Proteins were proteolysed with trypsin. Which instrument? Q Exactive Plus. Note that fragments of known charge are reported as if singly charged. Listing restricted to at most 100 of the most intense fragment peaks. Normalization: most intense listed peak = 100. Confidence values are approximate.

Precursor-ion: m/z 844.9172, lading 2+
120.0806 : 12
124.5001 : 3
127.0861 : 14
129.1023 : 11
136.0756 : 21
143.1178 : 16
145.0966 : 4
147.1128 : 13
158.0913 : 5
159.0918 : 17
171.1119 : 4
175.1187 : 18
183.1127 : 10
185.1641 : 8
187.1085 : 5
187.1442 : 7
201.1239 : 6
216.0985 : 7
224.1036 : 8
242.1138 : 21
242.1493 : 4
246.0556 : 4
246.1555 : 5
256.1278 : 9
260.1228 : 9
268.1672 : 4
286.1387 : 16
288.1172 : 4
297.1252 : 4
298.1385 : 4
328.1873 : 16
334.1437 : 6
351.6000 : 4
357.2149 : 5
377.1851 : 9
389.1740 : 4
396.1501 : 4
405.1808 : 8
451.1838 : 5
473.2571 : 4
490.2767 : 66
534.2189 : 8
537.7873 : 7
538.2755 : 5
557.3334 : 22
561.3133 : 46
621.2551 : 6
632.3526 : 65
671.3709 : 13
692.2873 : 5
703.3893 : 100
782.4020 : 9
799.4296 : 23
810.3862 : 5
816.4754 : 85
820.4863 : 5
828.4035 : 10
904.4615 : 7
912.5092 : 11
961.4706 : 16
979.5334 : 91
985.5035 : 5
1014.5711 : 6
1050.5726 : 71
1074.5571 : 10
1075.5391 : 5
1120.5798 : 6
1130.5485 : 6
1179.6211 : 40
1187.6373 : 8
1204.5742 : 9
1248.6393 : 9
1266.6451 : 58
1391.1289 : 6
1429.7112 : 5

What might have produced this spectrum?
#1 ASTYSEAYLAAAPFAR, 0.99

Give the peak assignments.
120.0806 [imm. F] | 136.0756 [imm. Y] | 158.0913 [y1-NH3] | 175.1187 [y1] | 242.1138 [b3-H2O] | 246.1555 [y2] | 260.1228 [b3] | 288.1172 [internal-SEA] | 405.1808 [b4-H2O] | 451.1838 [internal-YSEA] | 490.2767 [y4] | 561.3133 [y5] | 621.2551 [b6-H2O] | 632.3526 [y6] | 692.2873 [b7-H2O] | 703.3893 [y7] | 816.4754 [y8] | 979.5334 [y9] | 1050.5726 [y10] | 1179.6211 [y11] | 1248.6393 [y12-H2O] | 1266.6451 [y12] | 1429.7112 [y13]